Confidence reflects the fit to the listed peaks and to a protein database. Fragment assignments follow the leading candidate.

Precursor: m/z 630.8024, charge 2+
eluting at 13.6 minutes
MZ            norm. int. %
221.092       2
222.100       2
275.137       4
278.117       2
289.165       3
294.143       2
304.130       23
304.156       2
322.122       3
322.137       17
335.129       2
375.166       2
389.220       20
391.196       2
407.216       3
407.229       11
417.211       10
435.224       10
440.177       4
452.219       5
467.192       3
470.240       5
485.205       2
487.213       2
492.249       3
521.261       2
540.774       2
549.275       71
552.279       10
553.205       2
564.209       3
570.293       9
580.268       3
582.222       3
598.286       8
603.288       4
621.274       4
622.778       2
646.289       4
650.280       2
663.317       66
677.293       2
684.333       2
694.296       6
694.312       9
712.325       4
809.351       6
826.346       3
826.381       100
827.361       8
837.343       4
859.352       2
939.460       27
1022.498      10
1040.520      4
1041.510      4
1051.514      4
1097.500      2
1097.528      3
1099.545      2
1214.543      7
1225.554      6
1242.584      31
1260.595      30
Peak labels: y2 +NR = 289.165, y3 +Y = 452.219, y4 +P = 549.275, y5 +N = 663.317, y6 +Y = 826.381, y7 +I = 939.460, y7^2 = 470.240, y8 +T = 1040.520, y9 +G = 1097.528, b2 +YG = 221.092, b3 +T = 322.137, b4 +I = 435.224, b5 +Y = 598.286, b6 +N = 712.325, y5-NH3 = 646.289, y6-NH3 = 809.351, y8-H2O = 1022.498, b3-H2O = 304.130, b4-H2O = 417.211, b5-H2O = 580.268, b6-H2O = 694.312, a3 = 294.143, a4 = 407.229, a5 = 570.293, a6 = 684.333, p = 1260.595, internal-YNP = 375.166, internal-IYN = 391.196
Likeliest peptide: YGTIYNPYNR (confidence 99%)
Modified residues: none
Precursor error: -2.6 ppm
Intensity explained: 73%
Backbone bonds with an ion: 8 of 9
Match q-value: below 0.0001
Order not shown by the fragments: N9-R10

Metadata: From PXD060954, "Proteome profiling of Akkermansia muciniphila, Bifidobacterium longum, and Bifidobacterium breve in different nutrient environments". The sample analysed here came from Akkermansia muciniphila ATCC BAA-835. Conditions of this sample: strain: ATCC BAA-835; treatment: monoculture; medium: BHI base medium; material: cell pellet; time: 24 h. The digesting enzyme was trypsin. Measured on timsTOF Pro.